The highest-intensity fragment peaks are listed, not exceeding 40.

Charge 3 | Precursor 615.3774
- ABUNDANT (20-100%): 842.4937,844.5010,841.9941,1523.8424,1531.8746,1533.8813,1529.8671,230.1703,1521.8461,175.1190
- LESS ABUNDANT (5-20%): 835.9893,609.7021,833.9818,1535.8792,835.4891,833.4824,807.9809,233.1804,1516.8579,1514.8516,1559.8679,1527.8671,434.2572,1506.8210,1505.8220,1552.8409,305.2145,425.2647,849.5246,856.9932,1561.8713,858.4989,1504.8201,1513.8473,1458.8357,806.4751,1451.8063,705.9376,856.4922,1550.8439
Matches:
1. [+304.2071]-EK[+304.2071]EQNK[+304.2071]R (confidence 90%)
Modifications: a TMTpro tag on the N-terminus, a TMTpro tag on K2 and a TMTpro tag on K6; Calculated mass: 1843.1097 Da; Cleavages seen: 3 of 6; Precursor neutral mass: 1843.110 Da; Residues whose order the peaks leave open: K2-E3, Q4-K6
Labelled peaks:
- y1, 175.1190
- y4, 849.5246
- y4²⁺, 425.2647
- y6²⁺, 705.9376
- b1, 434.2572
- precursor-NH3³⁺, 609.7021
- intact tag, 305.2145

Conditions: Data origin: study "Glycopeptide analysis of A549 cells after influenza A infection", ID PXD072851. Cells lysed in strong lysis buffer, trypsin digestion, TMT labelling, glycopeptide enrichment with phenylboronic acid beads (glyco proteome), off-line pre-fractionation, nano-LC-MS/MS on Orbitrap (Q Exactive Plus / Exploris 480). Experimental condition: organism: Homo sapiens; influenza A virus; strain: A549; material: cells; fraction: F14. The sample was digested using trypsin. Precursor fragmentation: HCD.